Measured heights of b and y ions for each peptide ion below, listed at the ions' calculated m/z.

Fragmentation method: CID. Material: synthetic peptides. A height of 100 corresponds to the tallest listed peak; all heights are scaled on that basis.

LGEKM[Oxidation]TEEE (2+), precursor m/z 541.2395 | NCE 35
171.11|5.0%(b2+) 277.10|15.0%(y2+)
300.16|6.0%(b3+) 403.19|12.0%(b7++)
406.15|4.0%(y3+) 428.25|7.0%(b4+)
456.19|2.0%(y7++) 467.71|61.0%(b8++)
484.70|8.0%(y8++) 507.19|6.0%(y4+)
575.29|8.0%(b5+) 654.23|4.0%(y5+)
676.33|17.0%(b6+) 782.32|14.0%(y6+)
805.38|100.0%(b7+) 911.37|12.0%(y7+)
934.42|68.0%(b8+) 968.39|17.0%(y8+)

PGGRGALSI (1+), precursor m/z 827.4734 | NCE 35
368.20|48.0%(b4+) 403.26|1.0%(y4+)
425.23|13.0%(b5+) 460.28|5.0%(y5+)
496.26|19.0%(b6+) 609.35|38.0%(b7+)
616.38|13.0%(y6+) 673.40|25.0%(y7+)
696.38|100.0%(b8+) 730.42|12.0%(y8+)

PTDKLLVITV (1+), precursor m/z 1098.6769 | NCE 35
442.23|4.3%(b4+) 555.31|6.5%(b5+)
668.40|15.2%(b6+) 767.47|55.4%(b7+)
981.60|100.0%(b9+)

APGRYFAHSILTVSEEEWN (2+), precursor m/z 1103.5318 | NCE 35
382.22|2.1%(b4+) 448.18|1.1%(y3+)
494.24|1.1%(b9++) 545.28|2.1%(b5+)
577.23|3.2%(y4+) 607.33|2.1%(b11++)
657.85|5.3%(b12++) 692.35|22.3%(b6+)
707.39|7.4%(b13++) 722.34|3.2%(y12++)
750.90|2.1%(b14++) 757.86|10.6%(y13++)
763.39|18.1%(b7+) 793.30|14.9%(y6+)
815.42|8.5%(b15++) 831.39|3.2%(y14++)
879.94|12.8%(b16++) 892.37|4.3%(y7+)
900.45|47.9%(b8+) 912.93|2.1%(y15++)
944.47|76.6%(b17++) 987.48|24.5%(b9+)
990.98|7.4%(y16++) 993.42|14.9%(y8+)
1019.49|37.2%(y17++) 1037.51|88.3%(b18++)
1068.01|19.2%(y18++) 1213.65|69.1%(b11+)
1219.58|2.1%(y10+) 1306.62|4.3%(y11+)
1314.70|13.8%(b12+) 1413.76|100.0%(b13+)
1443.68|8.5%(y12+) 1500.80|7.4%(b14+)
1514.71|2.1%(y13+) 1629.84|9.6%(b15+)
1661.78|2.1%(y14+) 1758.88|2.1%(b16+)
1824.84|1.1%(y15+)

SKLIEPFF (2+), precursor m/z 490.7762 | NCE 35
166.09|21.0%(y1+) 216.13|7.0%(b2+)
313.15|12.0%(y2+) 329.22|4.0%(b3+)
334.70|4.0%(b6++) 408.24|43.0%(b7++)
410.21|74.0%(y3+) 442.30|100.0%(b4+)
447.26|10.0%(y7++) 539.25|96.0%(y4+)
571.34|75.0%(b5+) 652.33|4.0%(y5+)
668.40|2.0%(b6+) 765.42|11.0%(y6+)
815.47|35.0%(b7+)